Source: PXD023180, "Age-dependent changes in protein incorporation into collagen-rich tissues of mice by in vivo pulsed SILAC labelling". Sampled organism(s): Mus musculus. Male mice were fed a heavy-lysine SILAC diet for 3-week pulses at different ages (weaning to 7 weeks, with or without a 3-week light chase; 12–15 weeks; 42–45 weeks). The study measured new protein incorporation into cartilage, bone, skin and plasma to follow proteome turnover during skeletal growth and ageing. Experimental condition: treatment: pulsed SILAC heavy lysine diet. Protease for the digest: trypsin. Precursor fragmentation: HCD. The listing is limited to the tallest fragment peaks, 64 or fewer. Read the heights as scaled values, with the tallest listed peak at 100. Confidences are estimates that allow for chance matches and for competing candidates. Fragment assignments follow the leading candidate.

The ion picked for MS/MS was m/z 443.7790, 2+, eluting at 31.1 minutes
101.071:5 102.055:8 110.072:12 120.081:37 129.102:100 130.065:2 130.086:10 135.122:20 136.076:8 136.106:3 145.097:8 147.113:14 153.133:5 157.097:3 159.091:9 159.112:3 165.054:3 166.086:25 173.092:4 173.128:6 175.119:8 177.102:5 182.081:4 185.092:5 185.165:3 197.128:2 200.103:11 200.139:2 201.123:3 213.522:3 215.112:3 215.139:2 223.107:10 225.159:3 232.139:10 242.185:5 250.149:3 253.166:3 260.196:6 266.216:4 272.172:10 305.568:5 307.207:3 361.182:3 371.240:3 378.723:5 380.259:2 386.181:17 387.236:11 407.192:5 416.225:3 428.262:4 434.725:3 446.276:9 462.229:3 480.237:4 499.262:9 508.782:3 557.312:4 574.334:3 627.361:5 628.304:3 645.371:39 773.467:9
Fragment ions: 147.113 y1; 260.196 y2; 446.276 y3; 574.334 y4; 645.371 y5; 773.467 y6; 387.236 y6(2+); 242.185 b2; 627.361 b5; 129.102 y1-H2O; 130.086 y1-NH3; 428.262 y3-H2O; 557.312 y4-NH3; 378.723 y6-NH3(2+); 225.159 b2-NH3; 386.181 internal-AQW; 499.262 internal-AQWL; 101.071 Imm-Q; 159.091 Imm-W
Sequences that fit:
1. LKAQWLK, 90%
2. IKAQWLK, 5%
The sequence fits with Ile and with Leu.
Formula: C43H71N11O9; Calculated monoisotopic mass: 885.5436 Da; Mass error: -0.2 ppm; Bonds covered: 6 of 6; Observed mass: 885.543 Da; Residues whose order the peaks leave open: none